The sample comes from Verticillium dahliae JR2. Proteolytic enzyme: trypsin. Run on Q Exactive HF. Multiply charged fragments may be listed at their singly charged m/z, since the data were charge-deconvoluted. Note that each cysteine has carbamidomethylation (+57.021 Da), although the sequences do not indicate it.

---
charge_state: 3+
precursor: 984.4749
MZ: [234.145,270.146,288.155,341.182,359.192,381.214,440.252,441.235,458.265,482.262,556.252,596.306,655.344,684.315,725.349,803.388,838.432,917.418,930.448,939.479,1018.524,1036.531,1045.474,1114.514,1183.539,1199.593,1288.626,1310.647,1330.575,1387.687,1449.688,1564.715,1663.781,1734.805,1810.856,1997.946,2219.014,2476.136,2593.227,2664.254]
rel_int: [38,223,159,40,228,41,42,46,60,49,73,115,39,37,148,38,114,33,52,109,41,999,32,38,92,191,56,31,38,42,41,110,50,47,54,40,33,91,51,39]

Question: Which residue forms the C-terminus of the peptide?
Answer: Lysine, symbol K.

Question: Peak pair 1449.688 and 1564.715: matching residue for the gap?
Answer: That is a gap of 115.027, so it matches aspartate (D) (residue mass 115.027).

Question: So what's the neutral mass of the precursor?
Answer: Result 2950.403 Da; calc: (m/z − 1.00728) × 3.

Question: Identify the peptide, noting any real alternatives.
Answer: SSLAVQFVDGHFVDSYYPTIENTFSK
Reliability: 0.99

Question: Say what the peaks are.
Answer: 234.145: y2 | 270.146: b3-H2O | 288.155: b3 | 341.182: b4-H2O | 359.192: b4 | 381.214: y3 | 440.252: b5-H2O | 441.235: internal-PTIE | 458.265: b5 | 482.262: y4 | 596.306: y5 | 725.349: y6 | 838.432: y7 | 930.448: b9-NH3 | 939.479: y8 | 1018.524: y9-H2O | 1036.531: y9 | 1183.539: y20++ | 1199.593: y10 | 1288.626: b12 | 1387.687: b13 | 1449.688: y12 | 1564.715: y13 | 1663.781: y14 | 1734.805: b16-H2O | 1810.856: y15 | 2219.014: y19 | 2476.136: y21-H2O | 2593.227: y22 | 2664.254: y23

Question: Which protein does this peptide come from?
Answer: GTP-binding protein rhb1 (BJF96_g5870, A0A2J8E001), residues 20 to 45.